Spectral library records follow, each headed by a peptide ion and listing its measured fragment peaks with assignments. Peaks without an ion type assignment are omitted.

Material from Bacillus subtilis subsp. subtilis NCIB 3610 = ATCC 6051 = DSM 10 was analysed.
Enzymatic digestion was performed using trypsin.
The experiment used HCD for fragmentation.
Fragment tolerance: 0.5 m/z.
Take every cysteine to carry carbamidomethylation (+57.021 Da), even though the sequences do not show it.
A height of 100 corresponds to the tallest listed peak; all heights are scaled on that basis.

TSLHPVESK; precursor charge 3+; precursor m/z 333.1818
```text
(216.15 13) (y(2)-H2O)
(234.12 71) (y(2))
(280.19 17) (y(5)^2+)
(345.17 39) (y(3)-H2O)
(348.78 52) (y(6)^2+)
(363.16 21) (y(3))
(462.11 19) (y(4))
(559.22 100) (y(5))
(560.20 29) (y(5) isotope)
(696.26 12) (y(6))
```
Match probability: 99%

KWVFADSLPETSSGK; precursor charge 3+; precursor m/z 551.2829
```text
(204.14 4) (y(2))
(291.12 6) (y(3))
(298.17 5) (b(2)-NH3)
(353.28 72) (y(7)^2+)
(378.09 10) (y(4))
(414.21 8) (b(3))
(417.54 6) (b(7)^2+)
(479.16 27) (y(5))
(480.22 8) (y(5) isotope)
(523.27 10) (b(9)^2+)
(533.21 11) (a(4))
(561.25 9) (b(4))
(590.17 6) (y(6)-H2O)
(608.23 19) (y(6))
(632.23 8) (b(5))
(687.24 10) (y(7)-H2O)
(705.21 100) (y(7))
(706.28 33) (y(7) isotope)
(747.27 13) (b(6))
(748.19 5) (b(6) isotope)
(816.28 19) (b(7)-H2O)
(817.41 8) (b(7)-H2O isotope)
(834.28 32) (b(7))
(835.28 11) (b(7) isotope)
(887.44 5) (y(9)-H2O)
(947.41 8) (b(8))
(948.47 4) (b(8) isotope)
```
Match probability: 99%